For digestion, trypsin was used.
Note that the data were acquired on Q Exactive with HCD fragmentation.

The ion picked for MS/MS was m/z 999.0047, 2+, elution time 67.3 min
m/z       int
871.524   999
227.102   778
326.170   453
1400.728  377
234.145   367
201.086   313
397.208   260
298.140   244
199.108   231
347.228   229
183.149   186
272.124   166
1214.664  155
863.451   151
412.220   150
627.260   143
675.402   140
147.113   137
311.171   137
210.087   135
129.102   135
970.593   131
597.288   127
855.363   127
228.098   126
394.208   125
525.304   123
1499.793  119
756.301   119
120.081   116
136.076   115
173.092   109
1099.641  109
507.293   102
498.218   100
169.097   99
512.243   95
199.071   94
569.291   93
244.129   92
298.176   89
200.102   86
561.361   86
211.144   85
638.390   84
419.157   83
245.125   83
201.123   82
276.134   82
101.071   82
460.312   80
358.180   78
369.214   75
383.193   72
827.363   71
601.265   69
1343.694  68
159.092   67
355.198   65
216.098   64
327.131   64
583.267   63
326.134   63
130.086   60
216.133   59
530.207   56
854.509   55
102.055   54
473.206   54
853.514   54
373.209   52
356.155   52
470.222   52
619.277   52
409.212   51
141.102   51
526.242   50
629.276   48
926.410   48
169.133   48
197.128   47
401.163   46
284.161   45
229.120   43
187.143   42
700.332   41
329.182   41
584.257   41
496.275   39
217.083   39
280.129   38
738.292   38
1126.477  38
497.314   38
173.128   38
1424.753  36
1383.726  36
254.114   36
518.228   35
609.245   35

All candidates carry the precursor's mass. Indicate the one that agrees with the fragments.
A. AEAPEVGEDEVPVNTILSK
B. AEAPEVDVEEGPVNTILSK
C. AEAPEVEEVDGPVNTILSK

It's A: AEAPEVGEDEVPVNTILSK.

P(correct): 99%
Explained peaks:
y8: 871.524
internal-PEV: 326.170
y13: 1400.728
y2: 234.145
b2: 201.086
internal-APEV: 397.208
internal-EAP: 298.140
y3: 347.228
b3: 272.124
y11: 1214.664
y16^2: 863.451
internal-PVNT: 412.220
internal-PEVGED: 627.260
y6: 675.402
y1: 147.113
internal-PVN: 311.171
y1-H2O: 129.102
y9: 970.593
b6: 597.288
internal-PVNTI: 525.304
y14: 1499.793
a2: 173.092
y10: 1099.641
b5: 498.218
a6: 569.291
a3: 244.129
y5: 561.361
internal-PVNTIL: 638.390
y4: 460.312
internal-PEVG: 383.193
y12: 1343.694
y1-NH3: 130.086
y2-H2O: 216.133
Imm-E: 102.055
y8-H2O: 853.514
a5: 470.222
internal-VGED: 401.163
internal-NTI: 329.182
internal-EAP-H2O: 280.129
b3-H2O: 254.114